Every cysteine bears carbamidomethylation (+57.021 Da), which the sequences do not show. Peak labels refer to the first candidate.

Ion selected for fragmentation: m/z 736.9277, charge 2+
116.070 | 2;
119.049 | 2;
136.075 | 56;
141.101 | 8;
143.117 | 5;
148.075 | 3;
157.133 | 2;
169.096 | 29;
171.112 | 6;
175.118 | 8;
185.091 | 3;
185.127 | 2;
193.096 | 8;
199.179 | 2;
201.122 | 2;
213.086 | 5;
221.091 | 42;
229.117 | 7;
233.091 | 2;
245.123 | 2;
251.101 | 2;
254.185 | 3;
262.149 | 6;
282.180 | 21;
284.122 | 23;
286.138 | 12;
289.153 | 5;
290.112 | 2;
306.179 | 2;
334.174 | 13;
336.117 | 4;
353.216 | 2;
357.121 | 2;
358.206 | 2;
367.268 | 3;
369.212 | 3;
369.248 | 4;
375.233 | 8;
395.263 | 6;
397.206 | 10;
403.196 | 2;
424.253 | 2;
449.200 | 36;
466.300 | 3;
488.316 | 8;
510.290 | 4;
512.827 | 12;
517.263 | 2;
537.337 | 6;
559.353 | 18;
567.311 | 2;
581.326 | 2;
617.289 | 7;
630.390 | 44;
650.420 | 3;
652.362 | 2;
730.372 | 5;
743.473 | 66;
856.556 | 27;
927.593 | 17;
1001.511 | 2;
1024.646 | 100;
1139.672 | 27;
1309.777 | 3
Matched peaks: 136.075 (Y immonium), 141.101 (internal PA-CO), 143.117 (internal GI-CO), 157.133 (internal AI-CO), 169.096 (internal PA), 171.112 (internal GI), 175.118 (y1), 185.091 (internal DP-CO), 185.127 (internal AI), 193.096 (a2), 201.122 (internal IS), 213.086 (internal DP), 221.091 (b2), 229.117 (internal ID), 245.123 (y2-NH3), 262.149 (y2), 282.180 (internal PAI), 284.122 (internal DPA), 286.138 (internal GID), 306.179 (a3), 334.174 (b3), 358.206 (y3-NH3), 369.248 (internal AIIA), 375.233 (y3), 395.263 (internal PAII), 397.206 (internal IDPA), 449.200 (b4), 466.300 (internal PAIIA), 488.316 (y4), 512.827 (y10²⁺), 537.337 (internal PAIIAA), 559.353 (y5), 617.289 (b6), 630.390 (y6), 730.372 (b7), 743.473 (y7), 856.556 (y8), 927.593 (y9), 1024.646 (y10), 1139.672 (y11), 1309.777 (y13)
Assignment: YGIDPAIIAAIISR
Posterior probability: 99%
Chemical formula: C68H113N17O19
Cleavages seen: 13 of 13

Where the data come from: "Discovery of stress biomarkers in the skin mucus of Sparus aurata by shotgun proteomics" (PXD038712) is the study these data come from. The sample was taken from Sparus aurata. The sample: material: skin mucus; treatment: repeated net-handling. Protease for the digest: trypsin. The instrument used was Q Exactive.